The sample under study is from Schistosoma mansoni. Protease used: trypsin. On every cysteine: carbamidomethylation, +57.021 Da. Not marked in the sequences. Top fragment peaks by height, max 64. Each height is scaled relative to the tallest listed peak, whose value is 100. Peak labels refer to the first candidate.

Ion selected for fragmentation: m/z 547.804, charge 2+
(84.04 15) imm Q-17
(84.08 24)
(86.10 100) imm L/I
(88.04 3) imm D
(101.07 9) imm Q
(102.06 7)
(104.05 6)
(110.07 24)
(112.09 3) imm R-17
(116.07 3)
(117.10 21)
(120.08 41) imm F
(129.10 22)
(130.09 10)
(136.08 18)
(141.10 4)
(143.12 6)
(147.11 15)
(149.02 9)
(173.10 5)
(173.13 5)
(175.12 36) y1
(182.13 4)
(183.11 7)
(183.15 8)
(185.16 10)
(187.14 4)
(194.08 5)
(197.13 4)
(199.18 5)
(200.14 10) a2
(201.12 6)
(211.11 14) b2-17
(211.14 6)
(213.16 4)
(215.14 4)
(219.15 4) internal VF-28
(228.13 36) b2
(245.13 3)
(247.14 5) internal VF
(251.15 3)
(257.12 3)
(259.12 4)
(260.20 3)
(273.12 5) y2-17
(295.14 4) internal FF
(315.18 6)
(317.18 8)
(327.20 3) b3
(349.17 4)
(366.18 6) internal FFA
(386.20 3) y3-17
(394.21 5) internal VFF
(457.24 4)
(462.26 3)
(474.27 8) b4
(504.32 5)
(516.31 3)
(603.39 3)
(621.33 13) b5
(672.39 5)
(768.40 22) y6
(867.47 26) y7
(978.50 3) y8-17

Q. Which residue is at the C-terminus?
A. Arginine (R).

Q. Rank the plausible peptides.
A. VQVFFAIDR (prob. 99%)

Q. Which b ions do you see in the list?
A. b2, b3, b4 and b5.

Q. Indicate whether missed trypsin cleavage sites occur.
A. No missed cleavages.